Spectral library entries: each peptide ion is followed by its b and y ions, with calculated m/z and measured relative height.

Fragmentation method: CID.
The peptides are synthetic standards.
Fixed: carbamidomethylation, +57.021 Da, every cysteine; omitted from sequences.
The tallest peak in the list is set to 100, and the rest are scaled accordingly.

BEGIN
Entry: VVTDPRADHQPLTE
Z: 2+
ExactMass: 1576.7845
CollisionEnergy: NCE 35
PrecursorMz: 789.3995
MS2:
249.108  6 <y2>
300.192  2 <b3>
370.208  1 <b7++>
415.219  11 <b4>
420.198  1 <y7++>
459.245  44 <y4>
496.251  4 <b9++>
512.271  4 <b5>
560.281  30 <b10++>
582.294  98 <y10++>
587.304  6 <y5>
608.807  13 <b11++>
639.807  2 <y11++>
665.349  47 <b12++>
668.373  4 <b6>
690.331  19 <y12++>
715.873  55 <b13++>
724.362  19 <y6>
739.410  5 <b7>
839.389  2 <y7>
854.437  12 <b8>
910.427  2 <y8>
991.496  18 <b9>
1066.528  1 <y9>
1119.554  100 <b10>
1163.580  44 <y10>
1278.607  2 <y11>
1329.691  1 <b12>
1379.655  1 <y12>
END

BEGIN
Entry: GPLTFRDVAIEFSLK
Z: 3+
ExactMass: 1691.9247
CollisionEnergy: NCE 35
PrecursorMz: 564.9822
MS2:
155.081  1 <b2>
174.118  1 <y3++>
260.197  2 <y2>
268.166  14 <b3>
312.174  1 <y5++>
347.229  4 <y3>
368.716  22 <y6++>
369.213  22 <b4>
394.208  3 <b7++>
404.234  6 <y7++>
443.743  29 <b8++>
453.768  4 <y8++>
479.261  40 <b9++>
494.297  20 <y4>
511.282  6 <y9++>
516.282  7 <b5>
535.803  30 <b10++>
589.332  6 <y10++>
600.325  7 <b11++>
623.340  41 <y5>
662.867  38 <y11++>
672.383  5 <b6>
673.859  2 <b12++>
713.390  100 <y12++>
717.375  6 <b13++>
736.424  40 <y6>
769.932  36 <y13++>
773.917  7 <b14++>
787.410  2 <b7>
807.461  41 <y7>
818.459  4 <y14++>
886.478  10 <b8>
906.529  2 <y8>
957.515  14 <b9>
1021.556  1 <y9>
1070.599  1 <b10>
END

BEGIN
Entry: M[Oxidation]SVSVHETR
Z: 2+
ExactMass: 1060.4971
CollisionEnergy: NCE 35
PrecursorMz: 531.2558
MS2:
175.119  37 <y1>
235.075  20 <b2>
276.167  50 <y2>
321.172  2 <y5++>
329.155  10 <b6++>
334.143  33 <b3>
364.688  2 <y6++>
393.676  7 <b7++>
405.209  25 <y3>
414.222  37 <y7++>
421.175  30 <b4>
444.200  11 <b8++>
457.738  25 <y8++>
520.244  13 <b5>
542.268  54 <y4>
641.337  26 <y5>
657.302  20 <b6>
728.369  100 <y6>
786.345  47 <b7>
827.437  46 <y7>
887.393  30 <b8>
914.469  27 <y8>
END

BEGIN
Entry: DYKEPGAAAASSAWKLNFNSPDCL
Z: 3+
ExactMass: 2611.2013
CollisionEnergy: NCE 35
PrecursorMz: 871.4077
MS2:
279.098  1 <b2>
292.133  5 <y2>
317.148  2 <b5++>
381.177  2 <b7++>
407.159  4 <y3>
407.193  4 <b3>
416.695  2 <b8++>
452.214  4 <b9++>
487.733  6 <b10++>
504.212  35 <y4>
531.249  3 <b11++>
536.235  7 <b4>
591.244  30 <y5>
604.292  3 <y10++>
610.283  7 <b13++>
633.288  4 <b5>
690.309  4 <b6>
697.332  10 <y11++>
703.323  20 <b14++>
705.287  21 <y6>
732.851  6 <y12++>
761.346  6 <b7>
767.370  39 <b15++>
776.367  5 <y13++>
823.912  58 <b16++>
832.384  10 <b8>
852.356  29 <y7>
855.401  9 <y15++>
880.934  14 <b17++>
890.920  3 <y16++>
903.421  4 <b9>
926.438  5 <y17++>
954.468  52 <b18++>
966.399  21 <y8>
974.458  8 <b10>
990.468  2 <y19++>
1011.489  77 <b19++>
1055.005  100 <b20++>
1061.490  5 <b11>
1079.483  17 <y9>
1103.515  7 <y21++>
1103.532  7 <b21++>
1148.522  3 <b12>
1161.045  19 <b22++>
1167.563  3 <y22++>
1207.578  10 <y10>
1219.559  8 <b13>
1241.061  5 <b23++>
1393.657  5 <y11>
1405.638  6 <b14>
1464.694  1 <y12>
1533.733  1 <b15>
1551.726  1 <y13>
1638.758  1 <y14>
END

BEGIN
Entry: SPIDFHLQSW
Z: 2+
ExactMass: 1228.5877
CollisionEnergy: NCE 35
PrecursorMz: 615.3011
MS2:
185.092  2 <b2>
205.097  38 <y1>
292.129  54 <y2>
298.176  5 <b3>
335.669  1 <y5++>
349.169  1 <b6++>
405.711  1 <b7++>
409.203  1 <y6++>
413.203  13 <b4>
420.188  6 <y3>
469.740  15 <b8++>
513.256  33 <b9++>
523.259  13 <y8++>
533.272  6 <y4>
560.271  4 <b5>
571.785  13 <y9++>
670.331  9 <y5>
697.330  9 <b6>
810.414  21 <b7>
817.399  11 <y6>
932.426  27 <y7>
938.473  83 <b8>
1025.505  100 <b9>
1045.510  11 <y8>
1142.563  1 <y9>
END

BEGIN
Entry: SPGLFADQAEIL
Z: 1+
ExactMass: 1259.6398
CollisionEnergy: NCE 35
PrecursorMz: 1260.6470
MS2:
355.198  1 <b4>
374.229  1 <y3>
445.266  1 <y4>
502.266  1 <b5>
573.303  3 <b6>
573.324  3 <y5>
688.330  8 <b7>
688.351  8 <y6>
759.388  1 <y7>
816.389  8 <b8>
887.426  12 <b9>
906.457  1 <y8>
1016.468  37 <b10>
1019.541  1 <y9>
1076.562  6 <y10>
1129.552  100 <b11>
1173.615  1 <y11>
END

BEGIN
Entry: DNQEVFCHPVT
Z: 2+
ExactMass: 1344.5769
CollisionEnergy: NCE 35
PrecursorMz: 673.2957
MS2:
219.134  1 <y2>
230.077  2 <b2>
307.142  1 <y5++>
316.187  5 <y3>
358.136  4 <b3>
380.676  1 <y6++>
430.210  1 <y7++>
453.246  17 <y4>
487.178  18 <b4>
515.706  1 <b8++>
558.761  13 <y9++>
564.232  3 <b9++>
586.247  43 <b5>
613.276  60 <y5>
613.767  60 <b10++>
615.782  4 <y10++>
733.315  9 <b6>
760.345  100 <y6>
859.413  27 <y7>
893.346  12 <b7>
988.456  15 <y8>
1030.405  8 <b8>
1116.514  3 <y9>
1127.458  1 <b9>
1226.526  1 <b10>
END